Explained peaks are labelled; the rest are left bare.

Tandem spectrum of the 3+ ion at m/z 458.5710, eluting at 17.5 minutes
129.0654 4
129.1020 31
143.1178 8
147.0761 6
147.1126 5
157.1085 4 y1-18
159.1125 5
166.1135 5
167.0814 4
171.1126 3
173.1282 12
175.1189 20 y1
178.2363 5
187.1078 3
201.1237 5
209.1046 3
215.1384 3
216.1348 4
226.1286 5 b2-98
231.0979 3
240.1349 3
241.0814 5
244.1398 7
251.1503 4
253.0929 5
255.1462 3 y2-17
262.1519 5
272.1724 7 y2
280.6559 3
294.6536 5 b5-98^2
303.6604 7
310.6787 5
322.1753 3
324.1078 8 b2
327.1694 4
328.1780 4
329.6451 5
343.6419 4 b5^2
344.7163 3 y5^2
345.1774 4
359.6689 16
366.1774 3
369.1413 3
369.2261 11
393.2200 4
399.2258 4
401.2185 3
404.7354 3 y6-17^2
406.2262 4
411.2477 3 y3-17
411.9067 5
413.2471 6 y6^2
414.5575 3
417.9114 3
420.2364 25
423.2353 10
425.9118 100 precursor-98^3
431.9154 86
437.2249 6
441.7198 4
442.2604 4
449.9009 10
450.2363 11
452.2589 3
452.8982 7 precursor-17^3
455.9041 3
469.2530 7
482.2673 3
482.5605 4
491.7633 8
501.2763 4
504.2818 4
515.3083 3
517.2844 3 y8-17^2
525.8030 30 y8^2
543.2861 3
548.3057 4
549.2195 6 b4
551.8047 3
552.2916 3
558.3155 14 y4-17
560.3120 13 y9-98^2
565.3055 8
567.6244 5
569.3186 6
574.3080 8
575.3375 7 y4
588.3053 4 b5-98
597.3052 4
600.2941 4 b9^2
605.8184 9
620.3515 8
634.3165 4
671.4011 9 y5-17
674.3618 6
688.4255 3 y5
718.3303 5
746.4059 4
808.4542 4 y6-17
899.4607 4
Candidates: {"RS[Phospho]PQHLFRPR": "very strong, 99%"}
Mods: phosphorylation on S2
Molecular formula: C57H93N22O16P
Precursor mass error: +2.5 ppm
Matched intensity: 35%
Bond coverage: 6 of 9
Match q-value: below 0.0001
Precursor neutral mass: 1372.691 Da

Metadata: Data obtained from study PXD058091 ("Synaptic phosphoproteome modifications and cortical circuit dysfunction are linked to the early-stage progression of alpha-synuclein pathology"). Organism(s): Mus musculus. Digest: trypsin. MS/MS on Orbitrap Fusion Lumos, fragmentation by HCD.